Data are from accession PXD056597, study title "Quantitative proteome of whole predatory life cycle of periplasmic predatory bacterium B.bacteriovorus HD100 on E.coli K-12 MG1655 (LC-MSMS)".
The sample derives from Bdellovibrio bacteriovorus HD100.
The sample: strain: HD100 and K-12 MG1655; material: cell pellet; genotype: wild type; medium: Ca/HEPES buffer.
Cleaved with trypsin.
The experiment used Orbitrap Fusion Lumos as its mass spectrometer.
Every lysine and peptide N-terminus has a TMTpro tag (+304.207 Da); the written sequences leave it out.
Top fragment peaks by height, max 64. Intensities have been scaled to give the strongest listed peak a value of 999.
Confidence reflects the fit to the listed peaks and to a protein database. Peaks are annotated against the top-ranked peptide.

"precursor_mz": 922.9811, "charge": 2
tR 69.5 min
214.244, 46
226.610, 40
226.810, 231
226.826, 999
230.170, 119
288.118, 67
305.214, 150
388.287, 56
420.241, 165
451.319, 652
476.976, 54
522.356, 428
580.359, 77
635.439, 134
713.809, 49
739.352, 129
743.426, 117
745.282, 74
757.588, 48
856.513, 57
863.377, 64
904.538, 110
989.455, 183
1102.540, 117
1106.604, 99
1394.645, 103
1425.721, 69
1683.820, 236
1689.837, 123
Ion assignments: 451.319 = y1 +K | 580.359 = y2 +E | 743.426 = y3 +Y | 856.513 = y4 +L | 1106.604 = y6 +SY | 1425.721 = y9 +FGD | 420.241 = b1 +D | 739.352 = b4 +FGD | 989.455 = b6 +SY | 1102.540 = b7 +L | 1394.645 = b9 +YE | 305.214 = cleaved tag
Interpretation: DFGDSYLYEK (confidence 99%)
Molecular formula: C73[13C]14H127N13[15N]4O26
Calculated mass: 1843.9489 Da
Share of listed intensity explained: 40%
Backbone bonds with an ion: 6 of 9
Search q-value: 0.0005
Protein match: Uncharacterized protein (Bd2922, Q6MJ61)
Precursor neutral mass: 1843.948 Da